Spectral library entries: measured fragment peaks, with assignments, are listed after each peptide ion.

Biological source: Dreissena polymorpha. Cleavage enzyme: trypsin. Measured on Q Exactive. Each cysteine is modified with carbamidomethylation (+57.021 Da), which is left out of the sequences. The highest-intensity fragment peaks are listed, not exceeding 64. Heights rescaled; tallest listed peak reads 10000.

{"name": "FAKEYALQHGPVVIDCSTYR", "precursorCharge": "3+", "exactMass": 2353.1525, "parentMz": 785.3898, "x": [1266.62,1209.59,914.41,686.29,1013.48,758.40,801.31,175.12,702.34,476.25,338.18,1403.68,191.12,939.96,775.89,556.79,1102.53,1112.54,1069.03,200.14,598.80,1004.97,1231.56,467.22,321.16,329.18,757.86,623.85,201.12,556.28,623.34,219.11,605.31,951.50,195.09,526.26,240.13,965.51,169.13,733.39,197.13,229.12,1103.51,823.42,364.15,458.24,1196.57,996.47,613.30,858.44,599.29,953.48,249.10,671.35,639.32,226.15,664.36,183.15,562.29,306.12,276.17,214.16,218.15], "rel": [10000,7802,6358,5781,4941,4930,4578,4540,3810,3104,2987,2955,2773,2230,2183,2083,1960,1850,1817,1635,1464,1433,988,961,947,890,889,885,877,874,800,796,785,771,761,755,737,731,722,712,707,664,663,654,646,639,627,611,603,601,590,580,565,560,557,548,546,544,523,501,493,491,463], "ion": ["y11","y10","y7","y5","y8","","y6","y1","y12++","b4","y2","y12","a2","y16++","","","","y9","","int AK","","","","","y2-NH3","int AKE","y13-NH3++","","int ID-CO","","","b2","","b8","int HG","y4","","","int PV-CO","","int PV","int ID","","b7","int EYA","b4-H2O","","","b11-NH3++","y15++","","","","b12++","b5","","","","","","","",""]}
Confidence: firm, 99%